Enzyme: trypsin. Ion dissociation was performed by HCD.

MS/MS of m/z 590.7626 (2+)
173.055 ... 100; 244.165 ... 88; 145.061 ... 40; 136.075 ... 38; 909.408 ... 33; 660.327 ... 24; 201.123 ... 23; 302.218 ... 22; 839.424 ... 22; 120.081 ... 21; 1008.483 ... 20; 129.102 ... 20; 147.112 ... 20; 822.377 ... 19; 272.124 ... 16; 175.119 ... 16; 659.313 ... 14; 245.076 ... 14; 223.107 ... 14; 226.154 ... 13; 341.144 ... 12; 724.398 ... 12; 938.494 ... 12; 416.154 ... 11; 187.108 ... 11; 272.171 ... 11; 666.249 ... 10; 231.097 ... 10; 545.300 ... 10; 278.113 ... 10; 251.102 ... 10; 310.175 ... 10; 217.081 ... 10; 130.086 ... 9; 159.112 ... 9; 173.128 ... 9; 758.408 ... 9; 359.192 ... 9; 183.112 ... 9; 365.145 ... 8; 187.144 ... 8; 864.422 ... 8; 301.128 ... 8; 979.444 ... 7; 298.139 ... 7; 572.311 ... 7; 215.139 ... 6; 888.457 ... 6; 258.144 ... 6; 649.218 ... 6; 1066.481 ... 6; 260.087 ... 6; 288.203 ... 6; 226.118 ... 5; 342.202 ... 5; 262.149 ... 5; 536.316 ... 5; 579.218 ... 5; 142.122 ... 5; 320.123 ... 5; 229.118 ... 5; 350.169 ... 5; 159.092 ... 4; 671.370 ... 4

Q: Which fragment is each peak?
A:
y1-H2O 129.102
y1-NH3 130.086
imm. Y 136.075
a1 145.061
y1 147.112
imm. W 159.092
int(VS-CO) 159.112
b1 173.055
int(VS) 187.108
int(SY-CO) 223.107
y2-H2O 226.154
y2 244.165
int(SY) 251.102
b2 272.124
int(YN) 278.113
int(NW) 301.128
b3-H2O 341.144
int(VSY) 350.169
y3 359.192
int(SYN) 365.145
int(NWD) 416.154
int(YNWD) 579.218
y5 659.313
y6 822.377
y7 909.408
y8 1008.483

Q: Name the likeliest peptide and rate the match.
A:
1. (carb)-EVSYNWDPK (confidence 99%)

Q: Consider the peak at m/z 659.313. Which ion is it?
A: The ion y5 accounts for m/z 659.313: the last 5 residues (NWDPK), charge 1+.